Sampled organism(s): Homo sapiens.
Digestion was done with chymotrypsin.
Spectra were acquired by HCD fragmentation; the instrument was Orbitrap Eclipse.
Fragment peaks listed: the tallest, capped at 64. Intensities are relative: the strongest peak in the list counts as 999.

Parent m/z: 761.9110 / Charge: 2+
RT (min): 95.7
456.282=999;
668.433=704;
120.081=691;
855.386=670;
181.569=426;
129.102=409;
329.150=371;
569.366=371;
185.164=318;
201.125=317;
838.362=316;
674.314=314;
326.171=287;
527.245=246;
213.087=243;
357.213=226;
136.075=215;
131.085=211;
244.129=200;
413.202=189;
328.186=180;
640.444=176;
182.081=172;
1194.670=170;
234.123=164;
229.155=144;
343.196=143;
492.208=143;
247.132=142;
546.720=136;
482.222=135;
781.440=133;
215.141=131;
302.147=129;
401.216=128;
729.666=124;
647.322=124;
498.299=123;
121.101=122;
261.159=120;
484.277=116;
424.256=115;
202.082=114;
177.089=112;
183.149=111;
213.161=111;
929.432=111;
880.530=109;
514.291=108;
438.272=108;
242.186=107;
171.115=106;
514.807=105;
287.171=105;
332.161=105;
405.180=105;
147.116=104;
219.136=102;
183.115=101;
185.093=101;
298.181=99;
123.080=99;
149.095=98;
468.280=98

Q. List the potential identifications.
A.
1. VIKDLVPDLSNFY, 99%

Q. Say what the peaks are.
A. 120.081 imm F, 136.075 imm Y, 182.081 y(1), 185.093 PD-CO internal, 185.164 a(2), 201.125 LS internal, 202.082 SN internal, 213.087 PD internal, 213.161 b(2), 242.186 IK internal, 244.129 KD internal, 326.171 PDL internal, 328.186 DLV internal, 329.150 y(2), 357.213 IKD internal, 413.202 PDLS internal, 438.272 b(4)-H2O, 456.282 b(4), 527.245 PDLSN internal, 569.366 b(5), 647.322 y(11)-NH3^2+, 668.433 b(6), 674.314 PDLSNF internal, 838.362 y(7)-NH3, 855.386 y(7), 1194.670 b(11)

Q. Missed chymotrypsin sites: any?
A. The number of missed sites is 3: after L5, L9 and F12.

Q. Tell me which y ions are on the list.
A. y1, y2 and y7.